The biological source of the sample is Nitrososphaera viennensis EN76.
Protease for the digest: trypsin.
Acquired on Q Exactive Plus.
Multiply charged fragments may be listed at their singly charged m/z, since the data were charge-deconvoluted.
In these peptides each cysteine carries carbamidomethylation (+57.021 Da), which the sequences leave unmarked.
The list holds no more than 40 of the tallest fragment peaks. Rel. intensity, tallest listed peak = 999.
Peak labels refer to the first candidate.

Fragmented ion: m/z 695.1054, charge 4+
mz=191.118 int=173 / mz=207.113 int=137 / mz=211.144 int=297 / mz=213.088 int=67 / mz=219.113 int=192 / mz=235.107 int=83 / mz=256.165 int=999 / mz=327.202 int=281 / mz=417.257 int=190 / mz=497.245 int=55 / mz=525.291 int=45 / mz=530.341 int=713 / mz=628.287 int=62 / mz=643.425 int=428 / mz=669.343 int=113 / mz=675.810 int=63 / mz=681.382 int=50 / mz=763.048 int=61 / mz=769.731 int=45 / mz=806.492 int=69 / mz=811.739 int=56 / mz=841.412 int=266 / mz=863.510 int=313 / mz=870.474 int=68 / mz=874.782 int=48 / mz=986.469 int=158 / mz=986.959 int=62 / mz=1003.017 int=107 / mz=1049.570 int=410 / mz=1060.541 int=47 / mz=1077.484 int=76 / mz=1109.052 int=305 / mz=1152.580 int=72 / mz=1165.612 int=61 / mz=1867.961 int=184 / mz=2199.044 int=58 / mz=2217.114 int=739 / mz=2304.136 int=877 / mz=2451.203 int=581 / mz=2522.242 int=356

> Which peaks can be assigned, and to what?
ion	m/z
int(AF-CO)	191.118
int(FS-CO)	207.113
int(PD)	213.088
int(AF)	219.113
int(FS)	235.107
b3	256.165
b4	327.202
y3	417.257
y9++	525.291
y4	530.341
y5	643.425
y6	806.492
y22+++	841.412
y7	863.510
b19++	986.469
y17++	1003.017
y9	1049.570
y18++	1060.541
y19++	1109.052
y20++	1152.580
y16	1867.961
y19	2217.114
y20	2304.136
y21	2451.203
y22	2522.242

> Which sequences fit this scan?
1. GVVAFSPDHETRVAFDGEGYILNRK 0.99

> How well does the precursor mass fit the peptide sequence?
Using the theoretical m/z of 695.1056, one obtains an error of -0.3 ppm.

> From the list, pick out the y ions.
y3, y4, y5, y6, y7, y9, y16, y17, y18, y19, y20, y21 and y22.

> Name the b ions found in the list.
b3, b4 and b19.